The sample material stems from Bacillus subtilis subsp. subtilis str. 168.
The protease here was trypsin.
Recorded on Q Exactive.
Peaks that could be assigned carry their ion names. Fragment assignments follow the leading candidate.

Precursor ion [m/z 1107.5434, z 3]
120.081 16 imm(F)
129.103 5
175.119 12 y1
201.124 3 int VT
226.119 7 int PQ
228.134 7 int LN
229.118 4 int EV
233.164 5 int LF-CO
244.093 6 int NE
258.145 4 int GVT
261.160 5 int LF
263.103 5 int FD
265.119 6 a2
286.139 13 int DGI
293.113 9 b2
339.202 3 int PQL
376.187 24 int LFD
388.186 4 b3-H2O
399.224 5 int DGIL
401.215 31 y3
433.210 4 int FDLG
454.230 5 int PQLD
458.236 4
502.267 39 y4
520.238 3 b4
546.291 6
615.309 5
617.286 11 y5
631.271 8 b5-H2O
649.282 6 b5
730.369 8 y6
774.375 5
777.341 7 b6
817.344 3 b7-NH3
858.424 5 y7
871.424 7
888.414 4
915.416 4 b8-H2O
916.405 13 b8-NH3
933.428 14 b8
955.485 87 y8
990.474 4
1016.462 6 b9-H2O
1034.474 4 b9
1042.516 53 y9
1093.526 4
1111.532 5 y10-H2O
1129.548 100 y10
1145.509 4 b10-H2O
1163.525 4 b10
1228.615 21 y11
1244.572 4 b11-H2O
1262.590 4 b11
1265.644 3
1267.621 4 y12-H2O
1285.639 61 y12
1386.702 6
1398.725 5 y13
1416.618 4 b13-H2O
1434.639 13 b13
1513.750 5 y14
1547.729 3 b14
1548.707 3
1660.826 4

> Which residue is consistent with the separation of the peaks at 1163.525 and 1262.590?
The observed gap, 99.065, agrees with the residue mass of valine (V), 99.068.

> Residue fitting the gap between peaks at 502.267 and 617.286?
That is a gap of 115.019, so it matches aspartate (D) (residue mass 115.027).

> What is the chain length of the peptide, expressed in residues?
30 residues in total.

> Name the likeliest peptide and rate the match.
{"EYLNEQGVTEVDGILFDLGVSSPQLDTPER": "confident"}